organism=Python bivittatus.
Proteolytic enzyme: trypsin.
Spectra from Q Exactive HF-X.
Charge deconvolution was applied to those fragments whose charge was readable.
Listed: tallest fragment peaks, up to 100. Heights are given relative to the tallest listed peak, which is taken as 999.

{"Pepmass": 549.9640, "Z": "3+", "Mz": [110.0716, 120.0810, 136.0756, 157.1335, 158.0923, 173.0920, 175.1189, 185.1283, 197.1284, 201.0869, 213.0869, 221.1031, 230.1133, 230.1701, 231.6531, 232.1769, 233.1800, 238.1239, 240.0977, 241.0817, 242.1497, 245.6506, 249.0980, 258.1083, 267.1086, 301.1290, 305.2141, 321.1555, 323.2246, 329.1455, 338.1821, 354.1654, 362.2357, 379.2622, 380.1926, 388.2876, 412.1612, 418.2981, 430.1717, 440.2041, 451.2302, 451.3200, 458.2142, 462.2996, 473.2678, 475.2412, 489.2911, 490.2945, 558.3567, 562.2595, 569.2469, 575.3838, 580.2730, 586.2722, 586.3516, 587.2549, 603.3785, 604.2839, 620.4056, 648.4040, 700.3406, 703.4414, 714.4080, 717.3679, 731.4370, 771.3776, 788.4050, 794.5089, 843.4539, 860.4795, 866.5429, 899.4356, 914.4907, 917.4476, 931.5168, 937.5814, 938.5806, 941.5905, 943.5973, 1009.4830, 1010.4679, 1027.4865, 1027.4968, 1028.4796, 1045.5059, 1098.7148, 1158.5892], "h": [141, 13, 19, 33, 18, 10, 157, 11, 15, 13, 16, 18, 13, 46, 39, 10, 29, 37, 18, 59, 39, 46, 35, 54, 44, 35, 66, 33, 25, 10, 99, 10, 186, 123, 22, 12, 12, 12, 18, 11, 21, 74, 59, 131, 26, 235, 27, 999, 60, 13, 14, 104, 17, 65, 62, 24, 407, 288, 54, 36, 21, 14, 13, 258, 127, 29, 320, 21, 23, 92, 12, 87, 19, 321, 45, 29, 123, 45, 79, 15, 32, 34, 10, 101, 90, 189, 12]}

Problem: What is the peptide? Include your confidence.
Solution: (tmtpro)-GQLQEAIEHYR
P(correct): 0.99

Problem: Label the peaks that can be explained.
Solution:
y1	175.1189
y2	338.1821
y3	475.2412
y3++	238.1239
y4	604.2839
y5	717.3679
y6	788.4050
y7	917.4476
y8	1045.5059
y9	1158.5892
b1	362.2357
b2	490.2945
b3	603.3785
b4	731.4370
b5	860.4795
b6	931.5168
y1-NH3	158.0923
y2-NH3	321.1555
y3-NH3	458.2142
y4-H2O	586.2722
y4-NH3	587.2549
y5-NH3	700.3406
y6-NH3	771.3776
y7-H2O	899.4356
y8-H2O	1027.4968
y8-NH3	1028.4796
b2-NH3	473.2678
b3-NH3	586.3516
b4-NH3	714.4080
b5-NH3	843.4539
b6-NH3	914.4907
a2	462.2996
a3	575.3838
a4	703.4414
int(AI-CO)	157.1335
int(EA-CO)	173.0920
int(AI)	185.1283
int(EA)	201.0869
int(QE-CO)	230.1133
int(QE-H2O)	240.0977
int(QL)	242.1497
int(EH-H2O)	249.0980
int(QE)	258.1083
int(EH)	267.1086
int(HY)	301.1290
int(QEA)	329.1455
int(IEH)	380.1926
int(EHY-H2O)	412.1612
int(EHY)	430.1717
int(AIEH)	451.2302
imm H	110.0716
imm Y	136.0756
intact tag	305.2141